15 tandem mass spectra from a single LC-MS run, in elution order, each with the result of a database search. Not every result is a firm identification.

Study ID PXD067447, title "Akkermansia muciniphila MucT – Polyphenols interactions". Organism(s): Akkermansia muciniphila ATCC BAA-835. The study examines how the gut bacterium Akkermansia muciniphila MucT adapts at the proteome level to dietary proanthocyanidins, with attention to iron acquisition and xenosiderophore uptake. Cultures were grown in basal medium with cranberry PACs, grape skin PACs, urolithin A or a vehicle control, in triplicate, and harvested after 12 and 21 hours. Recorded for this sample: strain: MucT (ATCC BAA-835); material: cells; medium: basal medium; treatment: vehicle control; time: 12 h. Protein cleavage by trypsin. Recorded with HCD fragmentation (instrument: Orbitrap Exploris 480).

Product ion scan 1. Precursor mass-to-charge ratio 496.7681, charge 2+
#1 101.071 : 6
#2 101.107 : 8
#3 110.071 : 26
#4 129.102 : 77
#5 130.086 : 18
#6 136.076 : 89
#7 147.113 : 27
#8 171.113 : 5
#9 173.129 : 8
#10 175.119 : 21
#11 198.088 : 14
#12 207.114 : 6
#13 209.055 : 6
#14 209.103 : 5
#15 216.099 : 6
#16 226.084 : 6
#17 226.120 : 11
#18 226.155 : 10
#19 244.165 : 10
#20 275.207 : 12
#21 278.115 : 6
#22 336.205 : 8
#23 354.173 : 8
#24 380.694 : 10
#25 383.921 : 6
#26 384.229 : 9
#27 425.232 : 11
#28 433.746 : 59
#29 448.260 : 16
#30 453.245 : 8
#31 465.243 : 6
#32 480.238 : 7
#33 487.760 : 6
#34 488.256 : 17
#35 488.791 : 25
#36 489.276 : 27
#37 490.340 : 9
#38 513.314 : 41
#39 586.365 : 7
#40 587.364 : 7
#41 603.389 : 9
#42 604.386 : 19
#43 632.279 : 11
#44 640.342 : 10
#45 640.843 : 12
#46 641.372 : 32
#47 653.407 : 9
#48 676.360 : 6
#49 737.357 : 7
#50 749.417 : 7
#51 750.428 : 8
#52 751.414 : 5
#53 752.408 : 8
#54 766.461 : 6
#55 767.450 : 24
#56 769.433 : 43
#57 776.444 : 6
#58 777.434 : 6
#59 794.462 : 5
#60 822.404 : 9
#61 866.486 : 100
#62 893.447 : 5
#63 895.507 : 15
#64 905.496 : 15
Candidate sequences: unassigned

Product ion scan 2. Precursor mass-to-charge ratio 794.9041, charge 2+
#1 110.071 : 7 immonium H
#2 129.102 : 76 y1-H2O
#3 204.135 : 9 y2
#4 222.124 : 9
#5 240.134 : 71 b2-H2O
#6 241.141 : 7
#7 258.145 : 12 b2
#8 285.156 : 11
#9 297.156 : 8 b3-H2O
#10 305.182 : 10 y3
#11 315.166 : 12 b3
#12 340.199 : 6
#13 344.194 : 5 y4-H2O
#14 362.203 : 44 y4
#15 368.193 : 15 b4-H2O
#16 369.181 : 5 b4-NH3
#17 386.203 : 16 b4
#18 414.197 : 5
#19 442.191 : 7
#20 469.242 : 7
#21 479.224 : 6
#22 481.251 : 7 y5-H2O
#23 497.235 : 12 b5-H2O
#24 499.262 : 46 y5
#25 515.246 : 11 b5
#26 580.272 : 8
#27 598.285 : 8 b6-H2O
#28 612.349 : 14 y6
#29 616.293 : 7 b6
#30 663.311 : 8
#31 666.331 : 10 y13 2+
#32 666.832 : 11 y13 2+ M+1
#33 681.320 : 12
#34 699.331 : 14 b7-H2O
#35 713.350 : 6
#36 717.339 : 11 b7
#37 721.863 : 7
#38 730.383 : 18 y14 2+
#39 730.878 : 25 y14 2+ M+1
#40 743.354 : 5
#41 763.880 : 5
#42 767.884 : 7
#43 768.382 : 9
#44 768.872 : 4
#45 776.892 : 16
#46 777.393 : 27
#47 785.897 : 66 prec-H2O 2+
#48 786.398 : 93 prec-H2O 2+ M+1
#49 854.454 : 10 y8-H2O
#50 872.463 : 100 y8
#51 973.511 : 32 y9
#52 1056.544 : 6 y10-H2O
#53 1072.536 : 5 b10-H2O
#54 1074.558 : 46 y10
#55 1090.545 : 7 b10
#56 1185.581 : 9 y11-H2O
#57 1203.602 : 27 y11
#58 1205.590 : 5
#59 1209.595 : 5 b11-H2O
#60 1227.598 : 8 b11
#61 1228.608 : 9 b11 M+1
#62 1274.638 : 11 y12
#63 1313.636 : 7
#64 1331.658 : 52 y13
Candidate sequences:
* EKGAETTPYLHGTGK - almost certain, 99%

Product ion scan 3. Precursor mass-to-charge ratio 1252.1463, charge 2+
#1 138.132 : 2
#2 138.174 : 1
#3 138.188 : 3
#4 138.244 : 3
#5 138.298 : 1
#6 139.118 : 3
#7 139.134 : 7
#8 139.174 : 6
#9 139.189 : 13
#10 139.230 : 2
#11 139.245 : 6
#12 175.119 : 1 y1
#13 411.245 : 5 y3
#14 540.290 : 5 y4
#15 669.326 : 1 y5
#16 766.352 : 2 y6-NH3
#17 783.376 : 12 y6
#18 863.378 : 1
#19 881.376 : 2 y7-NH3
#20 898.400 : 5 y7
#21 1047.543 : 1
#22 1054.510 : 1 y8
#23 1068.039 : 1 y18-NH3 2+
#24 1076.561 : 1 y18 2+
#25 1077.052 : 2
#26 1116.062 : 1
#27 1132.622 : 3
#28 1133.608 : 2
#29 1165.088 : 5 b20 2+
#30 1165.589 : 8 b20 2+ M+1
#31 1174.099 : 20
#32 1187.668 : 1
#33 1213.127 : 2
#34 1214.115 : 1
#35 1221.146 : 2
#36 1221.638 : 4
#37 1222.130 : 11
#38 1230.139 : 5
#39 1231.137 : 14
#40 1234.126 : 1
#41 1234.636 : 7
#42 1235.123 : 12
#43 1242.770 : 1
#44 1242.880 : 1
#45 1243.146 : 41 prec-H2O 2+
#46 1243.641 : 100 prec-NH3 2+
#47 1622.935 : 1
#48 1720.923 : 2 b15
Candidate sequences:
* TLHPMVHGGLLHRRDNEEHVR - highly likely, 90%

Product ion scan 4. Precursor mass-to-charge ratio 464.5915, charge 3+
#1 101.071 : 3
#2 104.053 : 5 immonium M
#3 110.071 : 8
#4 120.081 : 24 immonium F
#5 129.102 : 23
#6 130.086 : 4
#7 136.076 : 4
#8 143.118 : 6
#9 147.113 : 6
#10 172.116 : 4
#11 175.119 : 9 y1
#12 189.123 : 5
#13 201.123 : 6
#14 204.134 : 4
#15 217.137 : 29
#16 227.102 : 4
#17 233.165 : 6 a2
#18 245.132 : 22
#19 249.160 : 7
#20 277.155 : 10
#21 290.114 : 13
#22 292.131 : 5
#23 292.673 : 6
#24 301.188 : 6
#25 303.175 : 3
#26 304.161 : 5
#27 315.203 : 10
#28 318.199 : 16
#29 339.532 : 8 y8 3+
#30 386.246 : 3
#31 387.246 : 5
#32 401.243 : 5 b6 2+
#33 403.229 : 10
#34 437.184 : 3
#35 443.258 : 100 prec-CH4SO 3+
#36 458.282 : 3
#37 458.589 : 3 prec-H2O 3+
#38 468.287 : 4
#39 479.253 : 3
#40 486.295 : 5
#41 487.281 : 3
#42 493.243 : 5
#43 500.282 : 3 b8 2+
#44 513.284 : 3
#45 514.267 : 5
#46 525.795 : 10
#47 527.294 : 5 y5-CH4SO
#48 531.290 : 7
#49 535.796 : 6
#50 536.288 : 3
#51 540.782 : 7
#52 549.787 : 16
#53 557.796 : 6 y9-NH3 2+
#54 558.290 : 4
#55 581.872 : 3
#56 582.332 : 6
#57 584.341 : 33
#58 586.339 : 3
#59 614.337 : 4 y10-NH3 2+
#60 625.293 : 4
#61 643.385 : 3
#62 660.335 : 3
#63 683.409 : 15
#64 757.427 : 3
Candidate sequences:
* FLDLRRPTM(ox)AR - highly likely, 90%

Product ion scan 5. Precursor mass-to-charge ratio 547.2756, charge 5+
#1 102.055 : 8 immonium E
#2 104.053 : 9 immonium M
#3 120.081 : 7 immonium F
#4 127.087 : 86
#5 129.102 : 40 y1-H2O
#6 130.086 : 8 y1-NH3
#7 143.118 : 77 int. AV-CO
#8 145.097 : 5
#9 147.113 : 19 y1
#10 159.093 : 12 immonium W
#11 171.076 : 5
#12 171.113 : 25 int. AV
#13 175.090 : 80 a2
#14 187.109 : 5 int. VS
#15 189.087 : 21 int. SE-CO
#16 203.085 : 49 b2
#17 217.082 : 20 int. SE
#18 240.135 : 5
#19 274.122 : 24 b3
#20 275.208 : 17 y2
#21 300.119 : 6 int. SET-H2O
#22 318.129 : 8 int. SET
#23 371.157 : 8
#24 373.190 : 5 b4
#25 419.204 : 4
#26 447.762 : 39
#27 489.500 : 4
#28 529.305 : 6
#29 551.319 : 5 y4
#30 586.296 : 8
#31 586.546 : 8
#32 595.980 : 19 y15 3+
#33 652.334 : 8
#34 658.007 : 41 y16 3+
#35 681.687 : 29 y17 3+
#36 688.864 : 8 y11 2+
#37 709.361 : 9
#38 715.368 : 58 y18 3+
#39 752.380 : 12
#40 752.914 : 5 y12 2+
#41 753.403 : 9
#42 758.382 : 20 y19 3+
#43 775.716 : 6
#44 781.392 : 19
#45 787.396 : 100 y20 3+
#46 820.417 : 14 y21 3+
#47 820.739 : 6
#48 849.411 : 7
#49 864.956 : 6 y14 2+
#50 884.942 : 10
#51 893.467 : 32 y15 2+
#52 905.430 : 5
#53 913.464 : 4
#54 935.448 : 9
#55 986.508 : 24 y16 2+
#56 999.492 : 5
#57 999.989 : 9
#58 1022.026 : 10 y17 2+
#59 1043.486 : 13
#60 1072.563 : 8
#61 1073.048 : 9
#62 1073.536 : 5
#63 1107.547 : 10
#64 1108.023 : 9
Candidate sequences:
* AMAVSETAWGSHKNRPSLEEFEKK - almost certain, 99%

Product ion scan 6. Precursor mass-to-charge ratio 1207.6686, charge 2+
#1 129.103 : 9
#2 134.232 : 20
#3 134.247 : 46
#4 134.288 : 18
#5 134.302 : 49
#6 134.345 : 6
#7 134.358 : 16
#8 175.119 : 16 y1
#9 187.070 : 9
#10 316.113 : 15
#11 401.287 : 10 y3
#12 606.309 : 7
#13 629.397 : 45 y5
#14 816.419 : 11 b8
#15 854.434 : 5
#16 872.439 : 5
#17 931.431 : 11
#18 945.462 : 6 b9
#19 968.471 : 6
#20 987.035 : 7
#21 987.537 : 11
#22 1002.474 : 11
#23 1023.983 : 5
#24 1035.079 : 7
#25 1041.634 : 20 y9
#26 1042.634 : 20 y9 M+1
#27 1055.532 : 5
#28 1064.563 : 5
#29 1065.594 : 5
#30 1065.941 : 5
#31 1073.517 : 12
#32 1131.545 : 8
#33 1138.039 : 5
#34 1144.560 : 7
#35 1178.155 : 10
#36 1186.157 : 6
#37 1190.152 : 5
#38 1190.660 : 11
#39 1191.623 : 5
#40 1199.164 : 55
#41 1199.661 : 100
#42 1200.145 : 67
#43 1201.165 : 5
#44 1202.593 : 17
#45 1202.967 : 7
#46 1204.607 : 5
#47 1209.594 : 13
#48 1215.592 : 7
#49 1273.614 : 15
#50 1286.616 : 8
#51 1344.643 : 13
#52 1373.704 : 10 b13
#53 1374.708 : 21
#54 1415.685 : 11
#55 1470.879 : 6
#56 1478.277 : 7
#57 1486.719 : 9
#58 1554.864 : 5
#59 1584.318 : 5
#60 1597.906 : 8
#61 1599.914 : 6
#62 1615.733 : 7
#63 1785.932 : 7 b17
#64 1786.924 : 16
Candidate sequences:
* GTLSSVRDEKGKDILADVELLR - highly likely, 90%

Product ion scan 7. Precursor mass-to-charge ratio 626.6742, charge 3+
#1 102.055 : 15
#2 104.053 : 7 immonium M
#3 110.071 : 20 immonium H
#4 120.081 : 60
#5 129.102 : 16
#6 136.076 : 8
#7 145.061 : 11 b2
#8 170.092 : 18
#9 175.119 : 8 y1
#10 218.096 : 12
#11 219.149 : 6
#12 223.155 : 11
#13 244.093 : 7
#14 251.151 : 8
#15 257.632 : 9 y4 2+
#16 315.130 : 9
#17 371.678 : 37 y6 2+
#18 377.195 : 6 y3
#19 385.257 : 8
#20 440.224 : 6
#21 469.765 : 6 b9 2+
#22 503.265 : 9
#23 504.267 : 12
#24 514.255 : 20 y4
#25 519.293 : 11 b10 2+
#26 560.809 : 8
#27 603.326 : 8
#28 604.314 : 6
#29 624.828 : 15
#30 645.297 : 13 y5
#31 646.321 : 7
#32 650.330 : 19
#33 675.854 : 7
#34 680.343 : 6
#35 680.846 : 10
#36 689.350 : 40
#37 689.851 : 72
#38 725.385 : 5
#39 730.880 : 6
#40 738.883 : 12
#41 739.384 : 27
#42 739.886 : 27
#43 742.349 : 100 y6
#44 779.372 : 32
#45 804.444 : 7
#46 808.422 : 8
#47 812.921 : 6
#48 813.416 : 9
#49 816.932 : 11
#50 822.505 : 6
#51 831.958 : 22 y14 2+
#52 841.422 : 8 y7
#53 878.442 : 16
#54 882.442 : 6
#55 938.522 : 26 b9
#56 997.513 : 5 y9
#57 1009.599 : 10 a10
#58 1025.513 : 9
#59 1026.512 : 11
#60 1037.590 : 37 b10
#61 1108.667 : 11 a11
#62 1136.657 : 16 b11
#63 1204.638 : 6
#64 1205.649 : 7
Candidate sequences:
* SGAPWRLLGVVPMHAMR - almost certain, 99%
Probable second peptide in the scan: HIYRHTPTLEEVFVEMTRKD, charge 4, m/z 626.07; its peaks: b2 251.151, y5 650.330, y6 779.372, b6 808.422, y7 878.442, y8 1025.513

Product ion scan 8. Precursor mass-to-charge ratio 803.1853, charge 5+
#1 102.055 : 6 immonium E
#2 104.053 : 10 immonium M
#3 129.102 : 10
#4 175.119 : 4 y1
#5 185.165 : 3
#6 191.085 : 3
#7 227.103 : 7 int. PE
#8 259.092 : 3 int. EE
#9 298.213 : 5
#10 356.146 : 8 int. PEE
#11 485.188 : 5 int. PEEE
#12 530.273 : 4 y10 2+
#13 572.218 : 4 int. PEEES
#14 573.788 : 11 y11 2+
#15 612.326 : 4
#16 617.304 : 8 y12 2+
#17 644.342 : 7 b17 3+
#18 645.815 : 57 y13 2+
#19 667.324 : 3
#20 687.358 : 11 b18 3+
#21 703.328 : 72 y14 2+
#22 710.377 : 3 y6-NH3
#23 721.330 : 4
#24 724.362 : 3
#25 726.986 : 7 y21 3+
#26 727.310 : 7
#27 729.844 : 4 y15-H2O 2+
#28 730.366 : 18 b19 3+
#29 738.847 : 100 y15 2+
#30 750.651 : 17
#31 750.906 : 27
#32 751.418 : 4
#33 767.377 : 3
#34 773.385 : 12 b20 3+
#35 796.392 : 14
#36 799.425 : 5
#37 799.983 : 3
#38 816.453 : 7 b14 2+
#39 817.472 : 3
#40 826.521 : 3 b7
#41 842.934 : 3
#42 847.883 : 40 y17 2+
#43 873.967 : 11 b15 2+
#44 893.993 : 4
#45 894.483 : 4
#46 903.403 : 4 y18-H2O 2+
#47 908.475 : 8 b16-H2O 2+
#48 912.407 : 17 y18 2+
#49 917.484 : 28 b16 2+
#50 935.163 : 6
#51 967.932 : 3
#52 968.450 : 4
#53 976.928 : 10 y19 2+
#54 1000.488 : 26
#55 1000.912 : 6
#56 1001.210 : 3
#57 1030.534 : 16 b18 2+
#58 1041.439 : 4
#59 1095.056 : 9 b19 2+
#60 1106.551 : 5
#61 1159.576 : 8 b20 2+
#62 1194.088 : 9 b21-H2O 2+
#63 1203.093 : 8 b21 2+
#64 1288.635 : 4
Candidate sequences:
* TLRDKLVQSMKSLMDSPEEESMADGSSSSSAPRPAMR - highly likely, 90%

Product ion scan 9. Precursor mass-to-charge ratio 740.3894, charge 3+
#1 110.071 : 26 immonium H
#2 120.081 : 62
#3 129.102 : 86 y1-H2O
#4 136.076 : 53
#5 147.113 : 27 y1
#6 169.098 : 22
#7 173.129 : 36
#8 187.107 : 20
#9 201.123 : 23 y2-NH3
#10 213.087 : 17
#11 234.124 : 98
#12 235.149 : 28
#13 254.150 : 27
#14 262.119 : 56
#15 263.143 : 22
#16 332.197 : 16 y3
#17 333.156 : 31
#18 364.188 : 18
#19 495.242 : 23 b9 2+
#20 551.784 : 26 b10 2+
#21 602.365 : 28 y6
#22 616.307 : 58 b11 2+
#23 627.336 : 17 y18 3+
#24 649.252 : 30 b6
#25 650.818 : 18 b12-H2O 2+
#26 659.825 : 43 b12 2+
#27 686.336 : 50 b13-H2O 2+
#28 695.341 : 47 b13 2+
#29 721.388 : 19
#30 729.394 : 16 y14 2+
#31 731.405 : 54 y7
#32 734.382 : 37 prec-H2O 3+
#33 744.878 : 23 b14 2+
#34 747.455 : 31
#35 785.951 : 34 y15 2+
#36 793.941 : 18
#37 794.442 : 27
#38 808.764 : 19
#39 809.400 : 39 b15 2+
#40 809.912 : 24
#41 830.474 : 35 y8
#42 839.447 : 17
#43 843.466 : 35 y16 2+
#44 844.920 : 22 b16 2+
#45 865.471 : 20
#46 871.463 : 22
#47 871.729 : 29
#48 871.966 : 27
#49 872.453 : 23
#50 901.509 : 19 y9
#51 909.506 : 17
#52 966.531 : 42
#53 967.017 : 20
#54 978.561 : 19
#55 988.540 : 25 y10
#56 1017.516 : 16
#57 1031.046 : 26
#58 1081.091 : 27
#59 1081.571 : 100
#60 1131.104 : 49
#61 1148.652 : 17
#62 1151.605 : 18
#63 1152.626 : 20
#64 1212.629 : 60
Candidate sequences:
* (pyro)-QIDGHDIRAIESAVEAAKNAK - almost certain, 99%

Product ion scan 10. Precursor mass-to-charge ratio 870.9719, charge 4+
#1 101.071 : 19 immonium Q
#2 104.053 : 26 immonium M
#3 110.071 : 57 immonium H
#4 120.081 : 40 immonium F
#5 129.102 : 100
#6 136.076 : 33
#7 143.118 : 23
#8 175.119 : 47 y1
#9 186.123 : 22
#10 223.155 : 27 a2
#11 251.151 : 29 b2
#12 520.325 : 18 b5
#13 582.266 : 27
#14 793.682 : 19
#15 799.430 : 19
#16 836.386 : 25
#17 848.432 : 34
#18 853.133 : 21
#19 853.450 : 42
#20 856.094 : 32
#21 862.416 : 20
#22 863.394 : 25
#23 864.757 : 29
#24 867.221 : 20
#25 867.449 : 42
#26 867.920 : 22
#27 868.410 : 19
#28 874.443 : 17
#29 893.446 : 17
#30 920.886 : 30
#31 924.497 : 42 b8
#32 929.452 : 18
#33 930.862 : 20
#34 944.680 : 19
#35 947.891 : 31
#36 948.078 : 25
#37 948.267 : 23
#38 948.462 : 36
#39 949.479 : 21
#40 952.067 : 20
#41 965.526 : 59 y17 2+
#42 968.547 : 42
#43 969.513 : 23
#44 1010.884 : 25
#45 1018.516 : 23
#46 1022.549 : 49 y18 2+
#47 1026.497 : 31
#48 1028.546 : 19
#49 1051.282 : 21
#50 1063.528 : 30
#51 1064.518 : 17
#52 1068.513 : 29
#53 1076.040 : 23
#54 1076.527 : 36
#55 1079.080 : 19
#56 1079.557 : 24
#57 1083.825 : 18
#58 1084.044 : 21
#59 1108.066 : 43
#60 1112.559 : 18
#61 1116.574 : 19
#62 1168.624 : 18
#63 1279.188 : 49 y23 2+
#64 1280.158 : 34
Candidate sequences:
* HIGVIFQEPMTALNPVHSIGRQIGESLMLHR - highly likely, 90%

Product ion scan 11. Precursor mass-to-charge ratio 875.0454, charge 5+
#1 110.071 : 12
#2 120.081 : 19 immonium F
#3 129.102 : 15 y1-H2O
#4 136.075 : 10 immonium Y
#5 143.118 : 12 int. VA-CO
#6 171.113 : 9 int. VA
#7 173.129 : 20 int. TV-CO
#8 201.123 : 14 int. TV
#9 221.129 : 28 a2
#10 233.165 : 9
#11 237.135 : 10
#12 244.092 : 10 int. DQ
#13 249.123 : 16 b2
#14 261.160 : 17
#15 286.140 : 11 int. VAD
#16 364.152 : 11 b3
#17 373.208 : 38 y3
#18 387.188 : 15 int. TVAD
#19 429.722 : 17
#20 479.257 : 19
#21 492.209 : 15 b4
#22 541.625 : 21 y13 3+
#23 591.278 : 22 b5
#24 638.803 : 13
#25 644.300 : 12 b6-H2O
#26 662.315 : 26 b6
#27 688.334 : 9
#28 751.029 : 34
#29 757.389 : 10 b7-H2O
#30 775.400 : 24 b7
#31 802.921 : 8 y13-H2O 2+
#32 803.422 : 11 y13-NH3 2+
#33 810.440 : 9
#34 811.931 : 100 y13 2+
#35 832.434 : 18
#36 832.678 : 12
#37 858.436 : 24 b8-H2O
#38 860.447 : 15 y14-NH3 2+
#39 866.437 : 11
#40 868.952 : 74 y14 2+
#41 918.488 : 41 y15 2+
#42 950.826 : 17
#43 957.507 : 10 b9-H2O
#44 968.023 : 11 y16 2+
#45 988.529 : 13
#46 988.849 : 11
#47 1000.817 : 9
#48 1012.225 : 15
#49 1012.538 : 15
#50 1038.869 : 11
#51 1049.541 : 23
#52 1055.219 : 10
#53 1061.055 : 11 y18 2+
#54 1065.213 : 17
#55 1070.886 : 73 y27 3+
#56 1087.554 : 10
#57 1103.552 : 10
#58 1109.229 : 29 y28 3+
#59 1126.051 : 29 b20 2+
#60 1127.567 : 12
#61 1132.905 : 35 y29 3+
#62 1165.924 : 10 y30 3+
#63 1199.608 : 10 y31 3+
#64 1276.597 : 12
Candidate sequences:
* TFDQVAITVADPDTIRSWSFGEVVNPETINYRTFKPEK - highly likely, 90%

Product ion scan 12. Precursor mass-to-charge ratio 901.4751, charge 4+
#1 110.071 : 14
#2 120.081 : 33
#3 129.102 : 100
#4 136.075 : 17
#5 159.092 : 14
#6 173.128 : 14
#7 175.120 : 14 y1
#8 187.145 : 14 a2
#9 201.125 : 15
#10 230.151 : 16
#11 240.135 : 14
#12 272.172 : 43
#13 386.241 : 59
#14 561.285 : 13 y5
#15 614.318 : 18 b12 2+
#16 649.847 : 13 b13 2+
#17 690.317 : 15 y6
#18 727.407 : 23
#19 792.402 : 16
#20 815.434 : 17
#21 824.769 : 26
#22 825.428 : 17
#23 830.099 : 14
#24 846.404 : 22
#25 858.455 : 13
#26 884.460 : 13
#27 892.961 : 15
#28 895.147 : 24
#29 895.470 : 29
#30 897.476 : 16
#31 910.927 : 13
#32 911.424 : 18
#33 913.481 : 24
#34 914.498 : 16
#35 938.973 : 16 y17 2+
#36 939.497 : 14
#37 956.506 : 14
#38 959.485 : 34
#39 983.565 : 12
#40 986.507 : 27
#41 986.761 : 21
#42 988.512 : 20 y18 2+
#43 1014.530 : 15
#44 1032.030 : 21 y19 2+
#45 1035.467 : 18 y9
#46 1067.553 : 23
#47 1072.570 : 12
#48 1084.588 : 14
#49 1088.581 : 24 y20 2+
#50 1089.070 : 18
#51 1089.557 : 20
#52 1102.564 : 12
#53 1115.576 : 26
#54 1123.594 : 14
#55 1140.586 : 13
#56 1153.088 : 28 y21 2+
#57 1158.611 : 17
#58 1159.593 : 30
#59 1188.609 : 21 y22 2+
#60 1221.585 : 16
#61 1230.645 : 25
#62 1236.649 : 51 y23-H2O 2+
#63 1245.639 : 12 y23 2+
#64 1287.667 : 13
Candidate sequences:
* TLKSALANAENNAELSVDTLVVKSVMVDEGPTMR - highly likely, 90%

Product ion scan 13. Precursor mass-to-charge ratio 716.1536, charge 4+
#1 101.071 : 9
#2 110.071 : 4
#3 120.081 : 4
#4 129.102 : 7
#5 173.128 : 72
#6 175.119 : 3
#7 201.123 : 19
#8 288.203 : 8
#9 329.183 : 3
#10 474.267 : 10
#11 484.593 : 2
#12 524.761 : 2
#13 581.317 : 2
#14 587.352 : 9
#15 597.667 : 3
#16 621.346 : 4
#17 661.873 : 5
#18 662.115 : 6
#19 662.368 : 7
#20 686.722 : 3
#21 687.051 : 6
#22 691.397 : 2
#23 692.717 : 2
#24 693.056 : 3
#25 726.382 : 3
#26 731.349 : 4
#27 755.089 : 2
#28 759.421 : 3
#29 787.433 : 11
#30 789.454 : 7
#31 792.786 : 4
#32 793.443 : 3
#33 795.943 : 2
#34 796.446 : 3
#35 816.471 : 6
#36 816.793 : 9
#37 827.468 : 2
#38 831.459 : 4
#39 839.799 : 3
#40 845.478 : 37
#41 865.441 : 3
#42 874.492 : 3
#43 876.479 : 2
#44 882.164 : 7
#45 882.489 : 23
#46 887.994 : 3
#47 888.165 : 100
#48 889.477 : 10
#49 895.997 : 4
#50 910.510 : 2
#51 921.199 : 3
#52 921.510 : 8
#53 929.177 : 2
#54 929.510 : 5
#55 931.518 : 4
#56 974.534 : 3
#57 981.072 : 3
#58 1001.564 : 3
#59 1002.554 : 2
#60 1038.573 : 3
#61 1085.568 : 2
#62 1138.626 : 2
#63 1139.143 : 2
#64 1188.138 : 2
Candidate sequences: no confident match
Part of the spectrum fits: TVQSALTIREADRIVHALTAELGELR, charge 4, m/z 716.40; its peaks: y1 175.119, b2 201.123, y2 288.203, b3 329.183, y4 474.267, y5 587.352, y7 787.433, y9 1001.564

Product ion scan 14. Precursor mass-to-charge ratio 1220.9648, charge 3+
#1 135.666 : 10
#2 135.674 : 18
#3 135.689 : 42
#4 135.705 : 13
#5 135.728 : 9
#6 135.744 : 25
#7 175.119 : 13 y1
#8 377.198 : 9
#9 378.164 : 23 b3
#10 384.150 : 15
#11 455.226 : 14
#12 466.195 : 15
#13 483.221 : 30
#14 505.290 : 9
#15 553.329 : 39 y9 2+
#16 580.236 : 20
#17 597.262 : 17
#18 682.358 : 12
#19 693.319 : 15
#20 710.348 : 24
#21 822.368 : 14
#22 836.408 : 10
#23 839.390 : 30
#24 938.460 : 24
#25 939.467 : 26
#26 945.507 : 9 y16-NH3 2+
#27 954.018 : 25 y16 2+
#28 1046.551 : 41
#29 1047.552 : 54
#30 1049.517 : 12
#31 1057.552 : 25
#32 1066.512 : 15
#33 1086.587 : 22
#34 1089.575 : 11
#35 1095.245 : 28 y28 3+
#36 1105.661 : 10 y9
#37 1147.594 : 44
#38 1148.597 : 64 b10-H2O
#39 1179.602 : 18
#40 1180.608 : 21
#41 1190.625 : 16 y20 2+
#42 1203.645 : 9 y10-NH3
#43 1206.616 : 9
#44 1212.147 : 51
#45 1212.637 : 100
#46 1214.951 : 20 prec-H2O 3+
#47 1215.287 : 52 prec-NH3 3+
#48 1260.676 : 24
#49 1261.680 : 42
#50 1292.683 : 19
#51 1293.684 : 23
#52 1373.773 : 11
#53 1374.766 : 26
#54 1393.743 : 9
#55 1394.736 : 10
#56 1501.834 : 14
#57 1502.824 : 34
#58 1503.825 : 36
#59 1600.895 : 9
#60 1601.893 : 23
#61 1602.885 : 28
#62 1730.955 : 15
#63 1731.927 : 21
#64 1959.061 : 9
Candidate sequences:
* YVDIPLQHISDNMLDAMQRVTDGNYIRTLLR - about even, 60%

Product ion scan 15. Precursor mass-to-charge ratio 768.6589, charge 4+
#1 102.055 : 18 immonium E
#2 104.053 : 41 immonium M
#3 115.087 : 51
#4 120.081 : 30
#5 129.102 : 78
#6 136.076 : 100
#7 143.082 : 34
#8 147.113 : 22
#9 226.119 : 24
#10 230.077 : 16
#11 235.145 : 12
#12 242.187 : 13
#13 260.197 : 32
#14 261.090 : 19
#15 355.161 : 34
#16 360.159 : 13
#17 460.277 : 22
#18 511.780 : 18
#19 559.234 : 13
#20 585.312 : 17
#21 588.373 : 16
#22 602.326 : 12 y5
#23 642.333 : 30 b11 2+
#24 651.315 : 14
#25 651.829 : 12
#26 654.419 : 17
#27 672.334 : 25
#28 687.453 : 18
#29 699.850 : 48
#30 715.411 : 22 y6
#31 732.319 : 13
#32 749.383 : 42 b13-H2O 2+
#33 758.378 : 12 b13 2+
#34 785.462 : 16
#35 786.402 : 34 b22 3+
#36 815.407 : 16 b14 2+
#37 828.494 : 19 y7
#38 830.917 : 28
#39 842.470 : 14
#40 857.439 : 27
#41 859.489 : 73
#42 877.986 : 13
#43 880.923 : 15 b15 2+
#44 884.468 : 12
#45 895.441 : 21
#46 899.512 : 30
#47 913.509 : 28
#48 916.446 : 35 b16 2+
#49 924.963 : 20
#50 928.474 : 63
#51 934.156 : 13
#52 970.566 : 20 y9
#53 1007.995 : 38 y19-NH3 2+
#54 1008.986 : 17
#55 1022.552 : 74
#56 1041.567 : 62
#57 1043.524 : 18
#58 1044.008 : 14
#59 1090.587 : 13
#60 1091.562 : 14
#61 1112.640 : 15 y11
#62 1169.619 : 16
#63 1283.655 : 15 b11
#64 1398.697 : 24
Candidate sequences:
* RLGVRESLEDQTMNMAKAAAALIEANIR - highly likely, 90%
Probable second peptide in the scan: AATDEAKVAALMEVLKLAPQEYVDNFYGDVKAEIK, charge 5, m/z 768.80; its peaks: b2 143.082, y1 147.113, y2 260.197, y4 460.277, b6 559.234, y5 588.373, b9 857.439, y8 859.489, b10 928.474, y9 1022.552, y10 1169.619